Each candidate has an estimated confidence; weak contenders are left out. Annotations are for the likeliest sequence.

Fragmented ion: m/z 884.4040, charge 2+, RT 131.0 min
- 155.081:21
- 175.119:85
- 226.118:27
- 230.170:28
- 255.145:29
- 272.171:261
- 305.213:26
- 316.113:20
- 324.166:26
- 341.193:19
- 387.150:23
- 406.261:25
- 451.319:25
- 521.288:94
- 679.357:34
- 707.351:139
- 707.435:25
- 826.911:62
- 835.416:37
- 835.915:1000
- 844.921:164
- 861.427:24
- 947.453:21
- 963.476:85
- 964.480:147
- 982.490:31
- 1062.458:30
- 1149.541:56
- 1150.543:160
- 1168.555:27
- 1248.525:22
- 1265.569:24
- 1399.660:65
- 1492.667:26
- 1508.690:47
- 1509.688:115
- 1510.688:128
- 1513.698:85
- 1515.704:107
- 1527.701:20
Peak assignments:
175.12: y_1
272.17: y_2
406.26: b_1
521.29: b_2
707.35: b_4
861.43: b_6
255.15: y_2-NH3
341.19: y_3-H3PO4
963.48: y_9-H3PO4
1149.54: y_11-H3PO4
679.36: a_4
835.42: precursor-H3PO4 2+
305.21: whole tag
Likeliest peptide: (tmtpro)-TDGEPGPQGWS(ph)PR
How sure: 99%
Molecular formula: C67[13C]7H112N19[15N]2O27P; Calculated mass: 1766.7950 Da; Precursor error: -0.9 ppm; Share of listed intensity explained: 27%; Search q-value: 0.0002; From protein: dCTP pyrophosphatase 1 (DCTPP1, Q9H773); Organism: Homo sapiens; Neutral mass: 1766.793 Da; Order taken from the database: G3-E4, P5-G6, P7-S11

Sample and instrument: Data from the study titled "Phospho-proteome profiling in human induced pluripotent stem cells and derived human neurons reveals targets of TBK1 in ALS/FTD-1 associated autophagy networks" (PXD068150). The sample comes from Homo sapiens. Cell pellets lysed in guanidine HCl, reduced, alkylated, LysC/trypsin digested, TMTpro 18-plex labelled and pooled; TiO2 phosphopeptide enrichment with flow-through kept; high-pH reversed-phase fractionation; Orbitrap LC-MS/MS with HCD MS2. Experimental condition: method: TMTpro 18-plex, Orbitrap HCD MS2. Proteolytic enzyme: trypsin. The fragments were produced by HCD.